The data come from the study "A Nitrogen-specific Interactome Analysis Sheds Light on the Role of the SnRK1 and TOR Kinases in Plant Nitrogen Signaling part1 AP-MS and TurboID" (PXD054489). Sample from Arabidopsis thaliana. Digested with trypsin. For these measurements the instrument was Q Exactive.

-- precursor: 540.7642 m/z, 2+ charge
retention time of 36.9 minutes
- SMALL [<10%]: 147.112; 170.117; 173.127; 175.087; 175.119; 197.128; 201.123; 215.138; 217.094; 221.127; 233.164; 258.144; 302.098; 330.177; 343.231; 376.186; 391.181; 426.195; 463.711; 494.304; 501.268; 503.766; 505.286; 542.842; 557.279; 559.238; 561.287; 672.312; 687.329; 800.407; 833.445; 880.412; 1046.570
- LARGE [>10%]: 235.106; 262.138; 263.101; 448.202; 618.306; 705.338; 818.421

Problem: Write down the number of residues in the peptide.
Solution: The peptide is 10 residues long.

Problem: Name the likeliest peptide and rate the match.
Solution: DFLSGIGEDK
ID confidence: near certain

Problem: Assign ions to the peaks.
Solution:
147.112,y(1)
173.127,LS-CO internal
201.123,LS internal
235.106,a(2)
258.144,LSG internal
262.138,y(2)
263.101,b(2)
302.098,GED internal
376.186,b(3)
391.181,y(3)
448.202,y(4)
561.287,y(5)
618.306,y(6)
687.329,y(7)-H2O
705.338,y(7)
800.407,y(8)-H2O
818.421,y(8)

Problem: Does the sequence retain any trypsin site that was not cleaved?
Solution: Zero.

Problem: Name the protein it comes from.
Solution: Uncharacterized protein T5M16.14 (T5M16.14, Q9CAQ1), residues 477 to 486 (shared; other genes: 4).